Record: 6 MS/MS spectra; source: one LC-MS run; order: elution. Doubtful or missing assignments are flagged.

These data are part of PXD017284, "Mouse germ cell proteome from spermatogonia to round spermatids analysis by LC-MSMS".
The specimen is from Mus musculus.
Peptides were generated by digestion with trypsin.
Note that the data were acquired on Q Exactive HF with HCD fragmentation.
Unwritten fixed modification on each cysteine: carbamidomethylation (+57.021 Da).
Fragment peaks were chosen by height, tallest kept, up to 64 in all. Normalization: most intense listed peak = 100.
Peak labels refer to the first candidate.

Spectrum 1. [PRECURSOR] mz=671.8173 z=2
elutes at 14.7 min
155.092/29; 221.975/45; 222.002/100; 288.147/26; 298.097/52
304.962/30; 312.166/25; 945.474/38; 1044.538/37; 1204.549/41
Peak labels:
- b2, 298.097
- y9, 945.474
- y10, 1044.538
Rank 1: HCVSSSSLATHR selected as M+1
Confidence: 60%

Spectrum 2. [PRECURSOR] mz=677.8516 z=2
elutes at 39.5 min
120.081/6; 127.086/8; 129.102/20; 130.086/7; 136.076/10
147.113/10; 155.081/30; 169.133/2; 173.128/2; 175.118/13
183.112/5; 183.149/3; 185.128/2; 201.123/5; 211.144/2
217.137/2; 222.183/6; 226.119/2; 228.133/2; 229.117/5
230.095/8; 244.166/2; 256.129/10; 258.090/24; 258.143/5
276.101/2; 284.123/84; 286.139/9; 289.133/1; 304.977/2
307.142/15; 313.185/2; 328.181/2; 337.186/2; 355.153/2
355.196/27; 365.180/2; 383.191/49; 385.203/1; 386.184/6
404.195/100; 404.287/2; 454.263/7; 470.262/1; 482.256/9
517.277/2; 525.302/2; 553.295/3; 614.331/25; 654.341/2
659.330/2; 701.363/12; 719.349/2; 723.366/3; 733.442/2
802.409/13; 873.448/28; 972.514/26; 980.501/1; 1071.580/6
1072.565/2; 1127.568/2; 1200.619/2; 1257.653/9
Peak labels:
- a2, 127.086
- y1-H2O, 129.102
- y1-NH3, 130.086
- y1, 147.113
- b2, 155.081
- internal PL-CO, 183.149
- internal EV-CO, 201.123
- internal PL, 211.144
- internal EV, 229.117
- internal PC-CO, 230.095
- a3, 256.129
- internal PC, 258.090
- b3, 284.123
- internal GEV, 286.139
- y2-H2O, 289.133
- y2, 307.142
- a4, 355.196
- b4-H2O, 365.180
- b4, 383.191
- internal GEVV, 385.203
- y3-H2O, 386.184
- y3, 404.195
- a5, 454.263
- b5, 482.256
- y4, 517.277
- a6, 525.302
- b6, 553.295
- y5, 614.331
- b7, 654.341
- y6, 701.363
- b8-H2O, 723.366
- y7, 802.409
- y8, 873.448
- y9, 972.514
- y10, 1071.580
- y11, 1200.619
- y12, 1257.653
Rank 1: PGEVVATSPLPCK
Confidence: 99%
Bond coverage: 12 of 12
Order not shown by the fragments: none

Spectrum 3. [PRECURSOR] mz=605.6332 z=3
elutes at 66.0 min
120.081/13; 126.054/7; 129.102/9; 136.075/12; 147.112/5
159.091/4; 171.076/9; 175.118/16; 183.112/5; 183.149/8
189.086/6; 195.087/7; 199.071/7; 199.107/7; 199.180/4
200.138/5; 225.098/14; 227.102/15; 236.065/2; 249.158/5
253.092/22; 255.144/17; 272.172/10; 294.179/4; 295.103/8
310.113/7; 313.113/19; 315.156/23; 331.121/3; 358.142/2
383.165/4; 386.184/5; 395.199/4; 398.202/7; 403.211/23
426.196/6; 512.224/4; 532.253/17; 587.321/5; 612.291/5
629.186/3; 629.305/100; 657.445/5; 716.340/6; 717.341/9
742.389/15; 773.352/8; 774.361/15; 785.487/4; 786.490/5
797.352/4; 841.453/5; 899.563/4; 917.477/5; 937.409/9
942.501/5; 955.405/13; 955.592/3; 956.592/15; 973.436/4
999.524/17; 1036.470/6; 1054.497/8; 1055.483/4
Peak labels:
- imm. F, 120.081
- y1, 175.118
- a2, 189.086
- internal HG, 195.087
- b2-H2O, 199.071
- internal PE-CO, 199.107
- internal SH, 225.098
- internal PE, 227.102
- y2-NH3, 255.144
- y2, 272.172
- b3-H2O, 313.113
- y5++, 315.156
- b3, 331.121
- internal PEM, 358.142
- internal SHGT, 383.165
- y3-NH3, 386.184
- internal HGTV, 395.199
- y3, 403.211
- b4-H2O, 426.196
- y4, 532.253
- y5, 629.305
- y6, 742.389
- b7-H2O, 797.352
- y7, 841.453
- y8, 942.501
- b9, 973.436
- y9, 999.524
- b10-H2O, 1054.497
- b10-NH3, 1055.483
Rank 1: ESNLFSHGTVLPEMPR selected as M+1
Confidence: 99%
Bond coverage: 10 of 15
Order not shown by the fragments: E1-N3, L4-H7

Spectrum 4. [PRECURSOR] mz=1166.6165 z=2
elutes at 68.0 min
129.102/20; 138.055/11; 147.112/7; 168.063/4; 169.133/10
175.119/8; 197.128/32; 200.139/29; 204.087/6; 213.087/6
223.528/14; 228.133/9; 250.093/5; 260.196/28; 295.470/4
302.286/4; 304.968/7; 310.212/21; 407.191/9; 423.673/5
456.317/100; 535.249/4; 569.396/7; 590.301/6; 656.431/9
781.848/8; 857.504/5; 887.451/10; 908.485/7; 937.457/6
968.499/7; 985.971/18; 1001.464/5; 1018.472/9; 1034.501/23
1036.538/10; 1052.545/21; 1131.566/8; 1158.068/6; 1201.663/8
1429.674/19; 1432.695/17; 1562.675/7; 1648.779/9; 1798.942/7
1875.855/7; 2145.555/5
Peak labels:
- y1-H2O, 129.102
- y1, 147.112
- internal PV-CO, 169.133
- internal PV, 197.128
- a2, 200.139
- b2, 228.133
- y2, 260.196
- internal LPV, 310.212
- y4, 456.317
- y5, 569.396
- b6, 590.301
- y6, 656.431
- b15++, 781.848
- y18++, 968.499
- y20++, 1052.545
- y11, 1201.663
- y17, 1798.942
Rank 1: NLPAHGGQNQLDTSEISLPVLK selected as M+1
Confidence: 99%
Bond coverage: 11 of 21
Order not shown by the fragments: N1-L2, P3-A4, G7-L11, D12-E15, P19-V20

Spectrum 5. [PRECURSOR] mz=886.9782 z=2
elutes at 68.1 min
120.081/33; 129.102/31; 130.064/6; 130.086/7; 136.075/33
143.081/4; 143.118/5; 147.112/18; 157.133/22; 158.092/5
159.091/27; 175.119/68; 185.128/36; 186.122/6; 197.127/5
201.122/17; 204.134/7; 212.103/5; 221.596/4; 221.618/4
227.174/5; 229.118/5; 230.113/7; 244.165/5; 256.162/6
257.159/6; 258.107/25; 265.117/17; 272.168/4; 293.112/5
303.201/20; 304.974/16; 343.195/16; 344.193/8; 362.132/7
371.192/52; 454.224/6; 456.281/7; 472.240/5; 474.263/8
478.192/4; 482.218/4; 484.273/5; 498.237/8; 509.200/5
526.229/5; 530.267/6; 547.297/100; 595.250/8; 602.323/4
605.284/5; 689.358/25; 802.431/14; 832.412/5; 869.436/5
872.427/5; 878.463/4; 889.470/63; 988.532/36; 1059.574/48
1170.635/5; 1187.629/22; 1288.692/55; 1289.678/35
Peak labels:
- internal AA, 143.081
- a2, 157.133
- y1-NH3, 158.092
- y1, 175.119
- b2, 185.128
- internal SL, 201.122
- internal TQ-H2O, 212.103
- internal DI, 229.118
- internal TQ, 230.113
- b3, 256.162
- internal AAD, 258.107
- a4, 343.195
- b4, 371.192
- a5, 456.281
- y4, 474.263
- b5, 484.273
- y5, 602.323
- y6, 689.358
- y7, 802.431
- y8, 889.470
- y9, 988.532
- y10, 1059.574
- b12, 1170.635
- y11, 1187.629
- y12, 1288.692
Rank 1: IAADITQAVSLSQGIER selected as M+1
Confidence: 99%
Bond coverage: 13 of 16
Order not shown by the fragments: I1-A2, G14-E16

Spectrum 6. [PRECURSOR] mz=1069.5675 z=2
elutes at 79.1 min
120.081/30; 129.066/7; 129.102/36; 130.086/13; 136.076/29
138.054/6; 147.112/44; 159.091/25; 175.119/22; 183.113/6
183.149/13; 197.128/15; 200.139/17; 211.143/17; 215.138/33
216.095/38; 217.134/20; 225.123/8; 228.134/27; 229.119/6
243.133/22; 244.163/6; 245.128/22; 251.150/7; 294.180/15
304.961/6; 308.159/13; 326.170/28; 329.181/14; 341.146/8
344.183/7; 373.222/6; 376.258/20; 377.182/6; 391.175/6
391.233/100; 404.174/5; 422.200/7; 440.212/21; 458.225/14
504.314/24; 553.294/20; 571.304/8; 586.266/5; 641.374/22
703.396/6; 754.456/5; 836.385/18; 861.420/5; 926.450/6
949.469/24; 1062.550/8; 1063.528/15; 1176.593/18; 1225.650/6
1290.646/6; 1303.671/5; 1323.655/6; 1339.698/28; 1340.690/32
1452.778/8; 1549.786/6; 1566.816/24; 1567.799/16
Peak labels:
- imm. F, 120.081
- y1-H2O, 129.102
- y1-NH3, 130.086
- y1, 147.112
- internal LP-CO, 183.149
- internal NL-CO, 200.139
- internal LP, 211.143
- a2, 215.138
- internal TN, 216.095
- internal PF-CO, 217.134
- b2-H2O, 225.123
- internal NL, 228.134
- b2, 243.133
- internal PF, 245.128
- internal IH, 251.150
- y2, 294.180
- b3-H2O, 326.170
- internal LTN, 329.181
- b3, 344.183
- y3-H2O, 373.222
- y3, 391.233
- b4-H2O, 440.212
- b4, 458.225
- y4, 504.314
- b5-H2O, 553.294
- b5, 571.304
- y5, 641.374
- y6, 754.456
- y10, 1225.650
- y11, 1339.698
- y11 iso1, 1340.690
- y12, 1452.778
- y13-NH3, 1549.786
- y13, 1566.816
Rank 1: ELTNLNLNDNELIHLPFK selected as M+1
Confidence: 99%
Bond coverage: 13 of 17
Order not shown by the fragments: E1-L2, D9-L12